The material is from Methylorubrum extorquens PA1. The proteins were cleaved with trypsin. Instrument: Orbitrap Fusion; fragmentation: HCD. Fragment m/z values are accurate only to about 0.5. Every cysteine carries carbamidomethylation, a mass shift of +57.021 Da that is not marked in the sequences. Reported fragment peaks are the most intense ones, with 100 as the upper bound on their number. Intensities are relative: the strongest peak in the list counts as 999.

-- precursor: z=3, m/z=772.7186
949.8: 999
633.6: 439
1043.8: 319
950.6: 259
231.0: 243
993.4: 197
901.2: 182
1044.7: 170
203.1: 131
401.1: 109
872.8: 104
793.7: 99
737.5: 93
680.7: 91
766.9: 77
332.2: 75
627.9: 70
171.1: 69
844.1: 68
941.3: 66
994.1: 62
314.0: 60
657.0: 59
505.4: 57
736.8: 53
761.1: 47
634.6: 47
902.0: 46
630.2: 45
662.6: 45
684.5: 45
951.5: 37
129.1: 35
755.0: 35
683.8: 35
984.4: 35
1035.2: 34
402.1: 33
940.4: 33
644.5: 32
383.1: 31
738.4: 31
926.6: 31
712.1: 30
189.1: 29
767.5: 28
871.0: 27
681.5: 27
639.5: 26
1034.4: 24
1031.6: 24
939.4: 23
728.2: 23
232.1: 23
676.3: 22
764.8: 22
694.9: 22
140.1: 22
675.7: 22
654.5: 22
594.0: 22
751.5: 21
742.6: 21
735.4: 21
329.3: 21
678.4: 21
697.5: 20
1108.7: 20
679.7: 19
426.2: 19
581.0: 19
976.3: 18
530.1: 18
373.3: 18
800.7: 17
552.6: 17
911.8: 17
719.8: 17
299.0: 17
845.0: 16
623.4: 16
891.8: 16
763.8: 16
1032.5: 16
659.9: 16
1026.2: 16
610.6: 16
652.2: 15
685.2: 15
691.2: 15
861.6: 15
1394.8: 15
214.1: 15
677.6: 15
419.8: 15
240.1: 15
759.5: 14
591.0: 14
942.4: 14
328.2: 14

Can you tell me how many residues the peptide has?
It has 23 residues.

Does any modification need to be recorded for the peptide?
No, nothing to report.

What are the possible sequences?
TETSPGGTLLTARPQEGDATGTR (prob. 99%)

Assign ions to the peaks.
{"y5": 505.4, "y10": 1031.6, "y13^2": 680.7, "y14^2": 736.8, "y15^2": 793.7, "y16^2": 844.1, "y17^2": 872.8, "y18^2": 901.2, "y19^2": 949.8, "y19^3": 633.6, "y20^2": 993.4, "y21^2": 1043.8, "b2": 231.0, "b3": 332.2, "b7": 630.2, "b4-H2O": 401.1, "b10-H2O": 939.4, "a2": 203.1, "b4-H2O 13C": 402.1, "y10 13C": 1032.5}

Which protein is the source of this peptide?
SGNH hydrolase-type esterase domain-containing protein (TK0001_2453, A0A2N9ANZ5), residues 440 to 462; it is shared, with other genes numbering 1.

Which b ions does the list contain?
b2, b3 and b7.

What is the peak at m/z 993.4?
m/z 993.4: y20^2, the last 20 residues (SPGGTLLTARPQEGDATGTR), charge 2+.

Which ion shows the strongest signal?
You are looking at y19^2 at m/z 949.8, which corresponds to the last 19 residues (PGGTLLTARPQEGDATGTR), charge 2+.